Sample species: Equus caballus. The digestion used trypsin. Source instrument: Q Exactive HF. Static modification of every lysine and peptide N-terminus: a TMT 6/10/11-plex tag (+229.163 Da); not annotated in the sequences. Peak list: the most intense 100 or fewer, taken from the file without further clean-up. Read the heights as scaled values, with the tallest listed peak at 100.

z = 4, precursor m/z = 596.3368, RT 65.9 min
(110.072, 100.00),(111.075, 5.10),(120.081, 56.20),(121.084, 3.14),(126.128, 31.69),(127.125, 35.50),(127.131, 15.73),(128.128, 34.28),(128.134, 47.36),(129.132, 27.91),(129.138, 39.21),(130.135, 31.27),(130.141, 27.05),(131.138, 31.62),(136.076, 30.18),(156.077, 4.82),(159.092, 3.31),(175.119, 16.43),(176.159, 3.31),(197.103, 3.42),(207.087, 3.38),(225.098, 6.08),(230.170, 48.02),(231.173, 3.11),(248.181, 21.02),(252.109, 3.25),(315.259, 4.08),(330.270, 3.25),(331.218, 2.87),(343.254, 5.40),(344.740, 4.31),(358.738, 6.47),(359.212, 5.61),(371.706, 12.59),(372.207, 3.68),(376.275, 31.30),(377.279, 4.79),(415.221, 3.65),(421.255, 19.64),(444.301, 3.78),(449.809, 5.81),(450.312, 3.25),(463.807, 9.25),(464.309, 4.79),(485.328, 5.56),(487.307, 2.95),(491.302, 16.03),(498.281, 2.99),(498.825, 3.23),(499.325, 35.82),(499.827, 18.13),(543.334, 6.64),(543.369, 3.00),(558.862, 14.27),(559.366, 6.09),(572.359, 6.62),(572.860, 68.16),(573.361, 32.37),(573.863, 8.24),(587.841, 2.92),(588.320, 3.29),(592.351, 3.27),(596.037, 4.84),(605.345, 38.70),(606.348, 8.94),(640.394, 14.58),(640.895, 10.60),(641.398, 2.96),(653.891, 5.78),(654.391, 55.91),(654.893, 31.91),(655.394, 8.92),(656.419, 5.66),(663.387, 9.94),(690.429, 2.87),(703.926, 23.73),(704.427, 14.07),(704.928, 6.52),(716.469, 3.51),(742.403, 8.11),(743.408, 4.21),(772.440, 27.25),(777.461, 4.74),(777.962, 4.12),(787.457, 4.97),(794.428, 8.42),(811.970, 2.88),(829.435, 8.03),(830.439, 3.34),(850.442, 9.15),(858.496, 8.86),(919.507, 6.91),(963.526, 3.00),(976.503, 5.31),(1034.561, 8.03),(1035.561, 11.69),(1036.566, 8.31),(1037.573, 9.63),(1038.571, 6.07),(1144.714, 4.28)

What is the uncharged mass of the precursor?
The expression (m/z − 1.00728) × 4 evaluates to 2381.318 Da.

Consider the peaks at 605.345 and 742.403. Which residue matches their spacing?
The interval measures 137.058 and matches histidine (H), residue mass 137.059.

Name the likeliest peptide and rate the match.
1. EKPLAFYVFSHNDK	almost certain

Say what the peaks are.
110.072 → imm. H
111.075 → imm. H iso1
120.081 → imm. F
121.084 → imm. F iso1
126.128 → reporter ion
127.125 → reporter ion
127.131 → reporter ion
128.128 → reporter ion
128.134 → reporter ion
129.132 → reporter ion
129.138 → reporter ion
130.135 → reporter ion
130.141 → reporter ion
131.138 → reporter ion
136.076 → imm. Y
197.103 → internal-SH-CO
207.087 → internal-SH-H2O
225.098 → internal-SH
230.170 → intact tag
231.173 → intact tag iso1
252.109 → internal-HN
331.218 → a1+
358.738 → b2++
359.212 → b1+
371.706 → y4++
372.207 → y4++ iso1
376.275 → y1+
377.279 → y1+ iso1
415.221 → y5++
463.807 → b4++
464.309 → b4++ iso1
491.302 → y2+
499.325 → b5++
499.827 → b5++ iso1
572.860 → b6++
573.361 → b6++ iso1
573.863 → b6++ iso2
588.320 → y3-NH3+
605.345 → y3+
606.348 → y3+ iso1
654.391 → b7++
654.893 → b7++ iso1
655.394 → b7++ iso2
703.926 → b8++
704.427 → b8++ iso1
704.928 → b8++ iso2
716.469 → b2+
742.403 → y4+
743.408 → y4+ iso1
777.461 → b9++
777.962 → b9++ iso1
811.970 → b10-H2O++
829.435 → y5+
830.439 → y5+ iso1
976.503 → y6+
1144.714 → b6+
Probably mixed in: LTVNDFVR [z=2] - y1+ 175.119, y3+ 421.255, b2+ 444.301, b3+ 543.369, b5+ 772.440, y7+ 850.442, b6+ 919.507